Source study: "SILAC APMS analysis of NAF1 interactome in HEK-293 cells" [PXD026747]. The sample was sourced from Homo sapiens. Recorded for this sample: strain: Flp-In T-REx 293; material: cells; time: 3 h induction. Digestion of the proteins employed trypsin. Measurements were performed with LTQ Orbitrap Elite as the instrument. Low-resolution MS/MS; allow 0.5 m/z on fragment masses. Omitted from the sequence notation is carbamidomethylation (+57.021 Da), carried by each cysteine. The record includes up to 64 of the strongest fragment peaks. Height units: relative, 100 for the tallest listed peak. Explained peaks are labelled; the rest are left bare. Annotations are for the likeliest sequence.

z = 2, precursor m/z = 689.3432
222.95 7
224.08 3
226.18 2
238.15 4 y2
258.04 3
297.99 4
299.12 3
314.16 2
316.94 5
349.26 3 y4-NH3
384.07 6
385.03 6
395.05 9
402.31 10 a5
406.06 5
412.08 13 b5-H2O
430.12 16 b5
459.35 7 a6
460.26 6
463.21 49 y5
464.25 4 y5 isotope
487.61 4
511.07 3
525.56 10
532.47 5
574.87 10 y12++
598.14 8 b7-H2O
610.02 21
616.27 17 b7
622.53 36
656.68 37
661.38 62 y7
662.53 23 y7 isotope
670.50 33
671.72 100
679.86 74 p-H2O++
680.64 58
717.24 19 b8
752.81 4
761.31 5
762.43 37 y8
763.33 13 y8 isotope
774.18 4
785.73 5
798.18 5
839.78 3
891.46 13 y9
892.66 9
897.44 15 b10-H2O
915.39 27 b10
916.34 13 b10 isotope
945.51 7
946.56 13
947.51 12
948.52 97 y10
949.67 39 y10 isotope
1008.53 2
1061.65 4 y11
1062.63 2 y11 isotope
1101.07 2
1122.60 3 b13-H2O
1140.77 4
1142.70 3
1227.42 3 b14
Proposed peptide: GGDSIGETPTPGASK[Label:2H(4)]
Assignment confidence: confident
Modifications: a SILAC label on K15 | Elemental formula: C56H88[2H]4N16O24 | Theoretical neutral mass: 1376.6721 Da | Mass error: -0.2 ppm | Source protein: Splicing factor 3B subunit 1 (SF3B1, O75533) | Location: 319-333 | Measured neutral mass: 1376.672 Da